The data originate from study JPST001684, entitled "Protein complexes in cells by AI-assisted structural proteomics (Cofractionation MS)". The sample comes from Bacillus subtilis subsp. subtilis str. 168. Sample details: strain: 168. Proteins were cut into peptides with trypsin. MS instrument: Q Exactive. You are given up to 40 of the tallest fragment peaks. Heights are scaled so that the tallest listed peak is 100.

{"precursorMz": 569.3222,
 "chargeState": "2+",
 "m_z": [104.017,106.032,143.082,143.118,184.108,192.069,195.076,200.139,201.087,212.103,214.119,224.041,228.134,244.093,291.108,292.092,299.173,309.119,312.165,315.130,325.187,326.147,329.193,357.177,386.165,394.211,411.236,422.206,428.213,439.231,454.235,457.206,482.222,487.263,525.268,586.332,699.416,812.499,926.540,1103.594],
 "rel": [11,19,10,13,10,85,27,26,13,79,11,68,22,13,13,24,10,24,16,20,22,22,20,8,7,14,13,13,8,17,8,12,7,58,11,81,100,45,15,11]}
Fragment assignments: 184.108 a2, 195.076 b2-NH3, 200.139 internal-NI-CO, 212.103 b2, 228.134 internal-NI, 309.119 b3-NH3, 312.165 y3-NH3, 325.187 internal-PNI, 326.147 b3, 329.193 y3, 411.236 a4, 422.206 b4-NH3, 439.231 b4, 487.263 y5, 586.332 y6, 699.416 y7, 812.499 y8, 926.540 y9
Best hit: NPNIIVGTPGR [0.99]
Modifications: none | Precursor error: -0.3 ppm | Backbone bonds with an ion: 6 of 10 | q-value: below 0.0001 | Protein: DEAD-box ATP-dependent RNA helicase CshA (cshA, P96614) | Protein's organism: Bacillus subtilis | Measured neutral mass: 1136.630 Da | Residues the ladder does not order: N1-P2, G7-T8, P9-R11